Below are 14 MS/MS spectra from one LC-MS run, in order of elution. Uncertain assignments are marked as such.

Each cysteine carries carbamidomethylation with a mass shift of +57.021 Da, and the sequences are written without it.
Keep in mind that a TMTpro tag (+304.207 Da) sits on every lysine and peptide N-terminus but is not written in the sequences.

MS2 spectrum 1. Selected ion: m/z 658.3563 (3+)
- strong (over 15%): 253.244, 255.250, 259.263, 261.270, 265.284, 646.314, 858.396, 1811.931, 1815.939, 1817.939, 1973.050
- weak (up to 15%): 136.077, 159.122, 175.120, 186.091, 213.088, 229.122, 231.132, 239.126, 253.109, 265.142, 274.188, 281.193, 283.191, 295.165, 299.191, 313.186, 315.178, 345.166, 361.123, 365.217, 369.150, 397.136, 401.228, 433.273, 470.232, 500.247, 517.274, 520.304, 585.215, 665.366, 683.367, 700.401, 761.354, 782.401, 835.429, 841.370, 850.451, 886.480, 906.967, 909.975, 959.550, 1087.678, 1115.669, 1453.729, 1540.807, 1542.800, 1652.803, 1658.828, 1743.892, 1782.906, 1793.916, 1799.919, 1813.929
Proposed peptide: QSYKPDENEVR - 0.90
Fragment assignments: imm. Y 136.08; y1 175.12; y2 274.19; b1 433.27; y4-NH3 500.25; y4 517.27; b2 520.30; y5 646.31; b3-H2O 665.37; b3 683.37; y6 761.35; y7-NH3 841.37; b9^2 850.45; y7 858.40; a4 1087.68; b4 1115.67; y10 1540.81; prec 1973.05

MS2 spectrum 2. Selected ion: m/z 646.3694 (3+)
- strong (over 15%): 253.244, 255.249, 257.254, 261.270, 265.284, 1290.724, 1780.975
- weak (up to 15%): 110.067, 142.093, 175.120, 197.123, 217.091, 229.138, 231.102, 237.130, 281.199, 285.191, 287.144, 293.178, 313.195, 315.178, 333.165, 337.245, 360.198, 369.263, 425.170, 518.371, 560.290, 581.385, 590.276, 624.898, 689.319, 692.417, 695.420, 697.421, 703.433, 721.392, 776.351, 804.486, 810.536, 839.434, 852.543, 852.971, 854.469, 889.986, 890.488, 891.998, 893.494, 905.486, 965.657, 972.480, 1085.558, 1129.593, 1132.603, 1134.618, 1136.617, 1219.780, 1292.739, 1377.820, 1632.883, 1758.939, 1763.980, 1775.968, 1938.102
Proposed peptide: KDLPVSEQQER - 0.90
Fragment assignments: y1 175.12; b1^2 369.26; b5^2 581.39; b6^2 624.90; y5 689.32; y6 776.35; b2 852.54; y8 972.48; y9 1085.56; b7 1377.82

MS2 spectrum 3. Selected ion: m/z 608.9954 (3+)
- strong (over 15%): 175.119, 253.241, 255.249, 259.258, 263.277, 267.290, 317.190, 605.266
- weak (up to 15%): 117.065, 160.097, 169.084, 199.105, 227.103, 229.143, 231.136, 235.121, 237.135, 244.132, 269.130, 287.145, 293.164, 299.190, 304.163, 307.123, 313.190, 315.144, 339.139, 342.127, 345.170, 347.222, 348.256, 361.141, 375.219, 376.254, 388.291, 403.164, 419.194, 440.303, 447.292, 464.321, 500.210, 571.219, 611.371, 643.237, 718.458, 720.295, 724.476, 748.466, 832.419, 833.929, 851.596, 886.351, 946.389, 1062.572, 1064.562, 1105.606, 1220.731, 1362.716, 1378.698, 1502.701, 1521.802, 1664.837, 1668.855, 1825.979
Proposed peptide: AAKPEDWDER - 0.90
Fragment assignments: y1 175.12; y2 304.16; a1 348.26; b1 376.25; y3 419.19; b3^2 440.30; b2 447.29; y4 605.27; y5 720.30; a3 851.60; y7 946.39; b6 1220.73; y8 1378.70; b8 1521.80

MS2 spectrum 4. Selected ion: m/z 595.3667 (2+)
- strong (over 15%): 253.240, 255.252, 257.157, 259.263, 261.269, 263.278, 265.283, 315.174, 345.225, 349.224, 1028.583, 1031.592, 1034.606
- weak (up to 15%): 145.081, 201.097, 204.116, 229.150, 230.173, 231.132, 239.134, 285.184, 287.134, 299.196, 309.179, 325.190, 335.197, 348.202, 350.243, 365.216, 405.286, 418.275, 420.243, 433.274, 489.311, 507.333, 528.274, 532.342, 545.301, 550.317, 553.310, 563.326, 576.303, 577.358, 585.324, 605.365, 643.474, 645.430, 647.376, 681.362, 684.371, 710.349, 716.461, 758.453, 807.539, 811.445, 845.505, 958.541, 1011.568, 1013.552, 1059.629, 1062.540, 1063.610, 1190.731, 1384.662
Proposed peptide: QVIAEAVR - 0.50; alternatively something else - 0.50
Fragment assignments: y3 345.23; b1 433.27; y5-NH3 528.27; b2 532.34; y5 545.30; b3 645.43; b4 716.46; b5 845.51

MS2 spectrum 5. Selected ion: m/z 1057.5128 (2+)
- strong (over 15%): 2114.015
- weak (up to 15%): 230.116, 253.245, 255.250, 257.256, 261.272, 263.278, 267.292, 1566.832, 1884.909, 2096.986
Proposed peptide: EGLRPGDTTSTFCGTPN - 0.60; alternatively something else - 0.40
Fragment assignments: y2 230.12; b12 1566.83; b15 1884.91; prec 2114.02

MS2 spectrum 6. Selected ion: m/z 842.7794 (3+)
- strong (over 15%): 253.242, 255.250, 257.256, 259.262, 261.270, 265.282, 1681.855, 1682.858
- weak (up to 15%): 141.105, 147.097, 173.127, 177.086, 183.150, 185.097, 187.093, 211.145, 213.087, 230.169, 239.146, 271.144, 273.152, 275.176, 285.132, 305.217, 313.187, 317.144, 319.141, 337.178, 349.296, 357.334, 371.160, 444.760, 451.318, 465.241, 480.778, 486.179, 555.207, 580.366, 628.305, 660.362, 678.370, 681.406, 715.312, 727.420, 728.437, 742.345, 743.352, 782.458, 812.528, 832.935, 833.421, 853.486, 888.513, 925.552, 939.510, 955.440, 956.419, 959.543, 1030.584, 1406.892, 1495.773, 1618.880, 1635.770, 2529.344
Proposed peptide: SQASPLAAPDASDSAATTEK - 0.90
Fragment assignments: y1 451.32; y2 580.37; b4-H2O 660.36; b4 678.37; y3 681.41; y4 782.46; y5 853.49; b6 888.51; b7 959.54; b8 1030.58

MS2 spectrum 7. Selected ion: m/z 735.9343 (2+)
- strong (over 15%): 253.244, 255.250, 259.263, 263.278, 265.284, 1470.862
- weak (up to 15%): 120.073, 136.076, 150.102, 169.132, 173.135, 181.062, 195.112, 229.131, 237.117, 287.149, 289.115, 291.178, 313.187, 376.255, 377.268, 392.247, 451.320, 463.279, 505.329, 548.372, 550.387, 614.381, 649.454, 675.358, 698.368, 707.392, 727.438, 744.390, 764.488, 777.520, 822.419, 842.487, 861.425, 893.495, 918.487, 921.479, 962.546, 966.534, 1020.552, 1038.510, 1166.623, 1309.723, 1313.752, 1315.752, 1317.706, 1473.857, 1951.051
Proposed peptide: SLSDDVVK - 0.85; alternatively something else - 0.15
Fragment assignments: b1 392.25; y1 451.32; b2 505.33; y2 550.39; y3 649.45; b4 707.39; y4 764.49; b5 822.42; a6 893.50; b6 921.48; y6 966.53; b7 1020.55; prec 1470.86

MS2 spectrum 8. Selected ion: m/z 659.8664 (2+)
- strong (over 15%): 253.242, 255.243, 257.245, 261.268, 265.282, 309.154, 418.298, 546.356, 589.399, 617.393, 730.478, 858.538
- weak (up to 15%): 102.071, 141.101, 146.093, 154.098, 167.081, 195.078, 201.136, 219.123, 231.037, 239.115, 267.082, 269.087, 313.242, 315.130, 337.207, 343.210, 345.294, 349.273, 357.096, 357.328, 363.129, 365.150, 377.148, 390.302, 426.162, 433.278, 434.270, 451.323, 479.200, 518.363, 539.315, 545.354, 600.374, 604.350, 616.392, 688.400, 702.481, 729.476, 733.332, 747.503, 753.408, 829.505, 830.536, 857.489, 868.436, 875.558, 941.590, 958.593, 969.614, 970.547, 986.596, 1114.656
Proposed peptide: IQALQQQAD - 0.98
Fragment assignments: y3-H2O 315.13; a1 390.30; b1 418.30; a2 518.36; b2 546.36; a3 589.40; b3-NH3 600.37; b3 617.39; a4 702.48; b4 730.48; a5 830.54; b5 858.54; b6 986.60; b7 1114.66

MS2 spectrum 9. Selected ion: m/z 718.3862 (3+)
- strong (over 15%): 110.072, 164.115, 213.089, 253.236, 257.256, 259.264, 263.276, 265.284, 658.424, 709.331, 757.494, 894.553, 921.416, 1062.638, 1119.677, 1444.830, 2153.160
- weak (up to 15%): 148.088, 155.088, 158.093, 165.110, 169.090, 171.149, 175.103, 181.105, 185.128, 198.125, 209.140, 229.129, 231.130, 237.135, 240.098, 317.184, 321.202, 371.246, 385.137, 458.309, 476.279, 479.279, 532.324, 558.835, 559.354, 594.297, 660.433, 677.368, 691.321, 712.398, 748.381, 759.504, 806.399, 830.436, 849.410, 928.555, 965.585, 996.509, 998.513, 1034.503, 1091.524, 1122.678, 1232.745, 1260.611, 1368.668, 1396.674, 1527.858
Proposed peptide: SSDDPDLGPAHVVTVIAR - 0.99
Fragment assignments: imm. H 110.07; y1-NH3 158.09; internal-IA 185.13; internal-HV-CO 209.14; internal-DP 213.09; y2-NH3 229.13; internal-HV 237.14; y6-NH3^2 321.20; y4 458.31; b2 479.28; y5 559.35; b3 594.30; y6 658.42; b4-H2O 691.32; b4 709.33; prec-H2O^3 712.40; b12^2 748.38; y7 757.49; b5 806.40; y8 894.55; b6 921.42; y9 965.59; b7 1034.50; y10 1062.64; b8 1091.52; y11 1119.68; y12 1232.75; a11 1368.67; b11 1396.67; y14 1444.83; prec 2153.16

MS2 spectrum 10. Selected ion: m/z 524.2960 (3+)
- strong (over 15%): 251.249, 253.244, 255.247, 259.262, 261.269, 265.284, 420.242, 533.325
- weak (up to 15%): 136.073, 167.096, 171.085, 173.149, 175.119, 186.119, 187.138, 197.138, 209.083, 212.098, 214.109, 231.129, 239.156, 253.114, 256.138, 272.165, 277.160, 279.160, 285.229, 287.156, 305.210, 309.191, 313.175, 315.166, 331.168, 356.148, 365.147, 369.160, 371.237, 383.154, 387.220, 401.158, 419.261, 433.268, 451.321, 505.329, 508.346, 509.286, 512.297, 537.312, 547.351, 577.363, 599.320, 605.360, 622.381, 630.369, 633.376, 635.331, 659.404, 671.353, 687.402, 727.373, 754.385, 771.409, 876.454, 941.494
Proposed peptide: DIPGLTDTT[-18.0106]VPR - 0.20; alternatively DIPGLTDT[-18.0106]TVPR - 0.15; alternatively something else - 0.65
The site of the modification is ambiguous.
Fragment assignments, taking the likeliest candidate: y1 175.12; y3 371.24; b1 420.24; a2 505.33; b2 533.33; y5-H2O 537.31; b3 630.37; a4 659.40; b4 687.40; y7-NH3 754.39; y7 771.41; y9 941.49

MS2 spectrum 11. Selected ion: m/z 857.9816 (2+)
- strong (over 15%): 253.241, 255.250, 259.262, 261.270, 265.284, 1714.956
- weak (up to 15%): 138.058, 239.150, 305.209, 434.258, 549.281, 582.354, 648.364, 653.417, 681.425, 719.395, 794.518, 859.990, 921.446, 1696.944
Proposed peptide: EDVASDLVMK - 0.90
Fragment assignments: b1 434.26; b2 549.28; y2 582.35; b3 648.36; y3 681.43; b4 719.40; y4 794.52; b6 921.45; prec 1714.96

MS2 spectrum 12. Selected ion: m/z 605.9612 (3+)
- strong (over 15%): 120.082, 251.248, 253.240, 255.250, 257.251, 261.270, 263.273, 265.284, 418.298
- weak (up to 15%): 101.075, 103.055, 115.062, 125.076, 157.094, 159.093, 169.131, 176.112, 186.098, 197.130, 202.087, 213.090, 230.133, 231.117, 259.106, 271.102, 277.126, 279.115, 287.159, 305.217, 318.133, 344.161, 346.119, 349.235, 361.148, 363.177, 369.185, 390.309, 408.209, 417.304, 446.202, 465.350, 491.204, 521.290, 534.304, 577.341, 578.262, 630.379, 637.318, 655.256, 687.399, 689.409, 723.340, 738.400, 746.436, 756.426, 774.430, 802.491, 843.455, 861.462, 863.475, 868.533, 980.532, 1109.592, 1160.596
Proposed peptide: LPDGSSFTNQFPSD - 0.90
Fragment assignments: imm. F 120.08; y3 318.13; b1 418.30; b3 630.38; b4 687.40; a5 746.44; b5-H2O 756.43; b5 774.43; b6-H2O 843.46; b6 861.46

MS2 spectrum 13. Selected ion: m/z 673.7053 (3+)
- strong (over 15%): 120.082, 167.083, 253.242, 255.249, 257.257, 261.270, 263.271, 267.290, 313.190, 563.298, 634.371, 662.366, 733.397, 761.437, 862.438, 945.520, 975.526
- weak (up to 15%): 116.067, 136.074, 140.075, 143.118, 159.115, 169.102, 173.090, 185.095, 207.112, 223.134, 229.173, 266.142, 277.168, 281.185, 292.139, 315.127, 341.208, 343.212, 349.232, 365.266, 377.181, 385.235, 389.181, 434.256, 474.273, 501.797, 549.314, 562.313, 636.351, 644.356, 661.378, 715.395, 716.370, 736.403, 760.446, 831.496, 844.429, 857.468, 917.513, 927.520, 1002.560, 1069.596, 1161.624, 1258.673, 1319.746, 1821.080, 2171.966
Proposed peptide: EEVVPSVIEPSFGLGR - 0.99
Fragment assignments: imm. F 120.08; internal-PSFG 389.18; b1 434.26; y5 549.31; b2 563.30; a3 634.37; y6 636.35; b3-H2O 644.36; b3 662.37; y7-NH3 716.37; y7 733.40; b4 761.44; y8-H2O 844.43; y8 862.44; b6 945.52; y9 975.53; y11 1161.62; y12 1258.67

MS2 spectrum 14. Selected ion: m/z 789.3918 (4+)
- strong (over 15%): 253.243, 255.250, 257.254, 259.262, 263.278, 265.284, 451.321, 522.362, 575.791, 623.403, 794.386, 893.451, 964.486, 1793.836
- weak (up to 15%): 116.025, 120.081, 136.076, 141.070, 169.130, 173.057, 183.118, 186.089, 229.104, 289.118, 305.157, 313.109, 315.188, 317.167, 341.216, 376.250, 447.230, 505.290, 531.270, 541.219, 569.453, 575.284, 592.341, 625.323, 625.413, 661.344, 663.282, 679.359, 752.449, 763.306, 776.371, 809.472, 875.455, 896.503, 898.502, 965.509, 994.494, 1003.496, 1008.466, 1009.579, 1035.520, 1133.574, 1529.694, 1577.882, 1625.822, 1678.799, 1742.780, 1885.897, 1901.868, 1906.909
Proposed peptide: AESSDVANAVLDGADCIMLSGETAK with a sodium ion in place of a proton (+21.982 Da) (unlocalised) - 0.90
Fragment assignments: b1 376.25; y1 451.32; b2 505.29; y2 522.36; y3 623.40; b4-H2O 661.34; b4 679.36; y4 752.45; b5-H2O 776.37; b5 794.39; y5 809.47; b6-H2O 875.46; b6 893.45; y6 896.50; b7 964.49; y16-H2O^2 994.49; y16^2 1003.50; y7 1009.58; y14 1793.84; b16 1901.87; y15 1906.91

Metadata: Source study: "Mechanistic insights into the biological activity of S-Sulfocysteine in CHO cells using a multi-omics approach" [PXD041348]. Sample from Cricetulus griseus. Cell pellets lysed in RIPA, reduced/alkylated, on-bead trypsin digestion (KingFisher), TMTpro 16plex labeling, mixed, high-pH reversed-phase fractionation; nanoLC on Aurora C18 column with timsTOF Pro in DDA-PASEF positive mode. The sample: run type: fraction series; strain: CHO-K1 GS; material: cells; extract: tryptic peptides, high pH reversed-phase fraction; fraction: fraction 2. The proteins underwent trypsin digestion. Spectra from timsTOF Pro.